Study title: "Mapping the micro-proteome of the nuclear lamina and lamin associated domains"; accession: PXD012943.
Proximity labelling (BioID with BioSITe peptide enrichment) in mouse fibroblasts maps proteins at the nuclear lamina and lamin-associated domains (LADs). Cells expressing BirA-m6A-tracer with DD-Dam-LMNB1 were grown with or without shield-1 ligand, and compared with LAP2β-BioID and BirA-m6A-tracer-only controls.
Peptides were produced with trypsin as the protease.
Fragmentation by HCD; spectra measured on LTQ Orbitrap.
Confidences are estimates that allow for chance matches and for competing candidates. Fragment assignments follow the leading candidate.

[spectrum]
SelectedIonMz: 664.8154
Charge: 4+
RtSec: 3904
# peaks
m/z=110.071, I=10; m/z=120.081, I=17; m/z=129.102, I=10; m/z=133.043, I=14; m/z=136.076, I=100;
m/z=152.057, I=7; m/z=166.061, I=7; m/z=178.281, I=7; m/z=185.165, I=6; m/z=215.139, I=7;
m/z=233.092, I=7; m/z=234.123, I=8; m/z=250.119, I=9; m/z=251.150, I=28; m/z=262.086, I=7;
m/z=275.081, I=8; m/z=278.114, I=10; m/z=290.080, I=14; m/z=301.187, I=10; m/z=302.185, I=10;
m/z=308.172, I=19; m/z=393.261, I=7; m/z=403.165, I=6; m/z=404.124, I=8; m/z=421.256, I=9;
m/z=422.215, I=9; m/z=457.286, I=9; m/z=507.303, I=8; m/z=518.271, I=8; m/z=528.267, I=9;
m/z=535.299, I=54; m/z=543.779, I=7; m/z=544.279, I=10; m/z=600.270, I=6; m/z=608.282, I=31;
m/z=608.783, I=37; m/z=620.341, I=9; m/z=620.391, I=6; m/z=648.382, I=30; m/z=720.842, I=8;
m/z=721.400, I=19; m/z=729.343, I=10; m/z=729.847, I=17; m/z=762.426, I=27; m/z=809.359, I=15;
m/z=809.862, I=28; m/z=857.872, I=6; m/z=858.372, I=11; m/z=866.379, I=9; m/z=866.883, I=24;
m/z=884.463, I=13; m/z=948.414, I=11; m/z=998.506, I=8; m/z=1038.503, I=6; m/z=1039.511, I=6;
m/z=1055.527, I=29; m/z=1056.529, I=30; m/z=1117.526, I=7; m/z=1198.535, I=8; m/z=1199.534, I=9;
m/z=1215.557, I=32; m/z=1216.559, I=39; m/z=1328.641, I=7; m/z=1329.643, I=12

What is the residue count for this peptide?
A total of 22 residues.

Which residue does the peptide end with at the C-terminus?
Lysine, i.e. K.

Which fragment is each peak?
301.187 → y3
457.286 → y4
721.400 → y6
884.463 → y7
998.506 → y8
1055.527 → y9
528.267 → y9++
1215.557 → y10
608.282 → y10++
1328.641 → y11
729.343 → y12++
809.359 → y13++
866.379 → y14++
251.150 → b2
308.172 → b3
421.256 → b4
535.299 → b5
648.382 → b6
762.426 → b7
129.102 → y1-H2O
1038.503 → y9-NH3
1198.535 → y10-NH3
857.872 → y14-NH3++
518.271 → b5-NH3
393.261 → a4
507.303 → a5
620.391 → a6
250.119 → internal NY-CO
262.086 → internal C(+57.02)E-CO
275.081 → internal NC(+57.02)
278.114 → internal NY
290.080 → internal C(+57.02)E
403.165 → internal C(+57.02)EI
404.124 → internal NC(+57.02)E
422.215 → internal HGLN
110.071 → imm(H)
133.043 → imm(C(cam))
136.076 → imm(Y)
608.783 → y10++ 13C
729.847 → y12++ 13C
809.862 → y13++ 13C
858.372 → y14-NH3++ 13C
1039.511 → y9-NH3 13C
1056.529 → y9 13C
1199.534 → y10-NH3 13C
1216.559 → y10 13C

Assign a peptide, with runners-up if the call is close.
LHGLNINYNC(+57.02)EIC(+57.02)GNYTYRGPK, probability 0.99

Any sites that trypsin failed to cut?
Uncut after R19; total 1.